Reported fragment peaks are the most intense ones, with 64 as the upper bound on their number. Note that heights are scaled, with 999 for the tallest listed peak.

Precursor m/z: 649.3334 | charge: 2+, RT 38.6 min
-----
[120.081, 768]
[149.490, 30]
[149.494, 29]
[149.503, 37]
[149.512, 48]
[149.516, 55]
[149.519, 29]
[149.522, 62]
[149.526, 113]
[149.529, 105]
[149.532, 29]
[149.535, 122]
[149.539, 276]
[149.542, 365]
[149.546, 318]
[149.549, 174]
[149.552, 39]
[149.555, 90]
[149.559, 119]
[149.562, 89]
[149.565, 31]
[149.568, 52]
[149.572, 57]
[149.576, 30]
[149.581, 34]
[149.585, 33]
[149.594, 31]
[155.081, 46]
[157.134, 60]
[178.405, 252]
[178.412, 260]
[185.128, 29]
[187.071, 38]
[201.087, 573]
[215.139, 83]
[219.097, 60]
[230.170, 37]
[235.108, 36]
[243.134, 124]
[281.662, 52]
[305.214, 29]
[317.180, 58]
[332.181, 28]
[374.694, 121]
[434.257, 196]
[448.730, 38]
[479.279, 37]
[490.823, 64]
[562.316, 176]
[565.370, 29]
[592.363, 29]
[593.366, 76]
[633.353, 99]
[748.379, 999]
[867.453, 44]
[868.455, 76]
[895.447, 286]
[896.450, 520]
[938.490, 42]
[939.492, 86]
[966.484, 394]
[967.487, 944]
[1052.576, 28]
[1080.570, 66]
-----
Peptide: (+304.21)-EQADFAIEA - 70%; (+304.21)-EQADFALEA - 30%
Neutral mass: 1296.652 Da
Fragment annotation, taking the likeliest candidate: 219.097 y2 | 332.181 y3 | 434.257 b1 | 562.316 b2 | 633.353 b3 | 748.379 b4 | 895.447 b5 | 966.484 b6 | 201.087 y2-H2O | 867.453 a5 | 938.490 a6 | 120.081 immonium F | 305.214 cleaved tag

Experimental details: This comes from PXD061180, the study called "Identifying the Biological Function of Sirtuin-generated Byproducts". Derived from Homo sapiens. Experimental condition: strain: HCT116; material: cell lysate; extract: soluble fraction after 48-58 °C heat gradient; multiplexed treatments: water control, O-acetyl-ADP-ribose, ADP-ribose, nicotinamide, NAD, AMP (1 mM each). The enzyme used for digestion was trypsin. Spectra were recorded on Orbitrap Fusion Lumos using HCD fragmentation.